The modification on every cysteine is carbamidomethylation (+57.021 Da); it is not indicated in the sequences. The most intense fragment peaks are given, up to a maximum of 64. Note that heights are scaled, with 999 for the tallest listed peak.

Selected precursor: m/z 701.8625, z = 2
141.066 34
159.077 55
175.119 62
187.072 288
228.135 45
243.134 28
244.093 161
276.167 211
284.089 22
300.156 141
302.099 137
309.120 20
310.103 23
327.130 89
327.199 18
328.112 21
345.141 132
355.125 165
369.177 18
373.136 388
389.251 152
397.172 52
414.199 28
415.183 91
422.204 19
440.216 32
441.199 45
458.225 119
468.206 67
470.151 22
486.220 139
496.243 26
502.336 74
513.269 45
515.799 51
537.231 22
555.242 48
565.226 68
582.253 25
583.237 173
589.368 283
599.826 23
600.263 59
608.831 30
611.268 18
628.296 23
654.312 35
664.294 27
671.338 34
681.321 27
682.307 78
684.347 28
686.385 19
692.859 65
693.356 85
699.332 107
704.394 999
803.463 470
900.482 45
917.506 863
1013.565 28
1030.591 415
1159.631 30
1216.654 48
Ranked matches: {"ADGELNVDSLITR": "99%"}
Mods: none; Theoretical neutral mass: 1401.7100 Da; Precursor error: +0.3 ppm; Share of listed intensity explained: 90%; Cleavages seen: 11 of 12; Residues the ladder does not order: A1-D2
Matched peaks:
159.077: a2
175.119: y1
187.072: b2
228.135: internal LN
243.134: internal EL
244.093: b3
276.167: y2
284.089: internal DGE-H2O
300.156: internal GEL
302.099: internal DGE
345.141: a4
355.125: b4-H2O
373.136: b4
389.251: y3
414.199: internal GELN
415.183: internal DGEL
458.225: a5
468.206: b5-H2O
486.220: b5
502.336: y4
515.799: y9 2+
582.253: b6-H2O
583.237: b6-NH3
589.368: y5
599.826: y11-H2O 2+
600.263: b6
608.831: y11 2+
671.338: a7
681.321: b7-H2O
682.307: b7-NH3
686.385: y6-H2O
692.859: parent-H2O 2+
693.356: parent-NH3 2+
699.332: b7
704.394: y6
803.463: y7
900.482: y8-NH3
917.506: y8
1013.565: y9-NH3
1030.591: y9
1159.631: y10
1216.654: y11

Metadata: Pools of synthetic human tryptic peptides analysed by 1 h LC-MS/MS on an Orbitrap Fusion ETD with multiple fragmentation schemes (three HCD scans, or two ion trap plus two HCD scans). Experimental condition: run type: standard. These are HCD spectra. Sample: chemically synthesised peptides.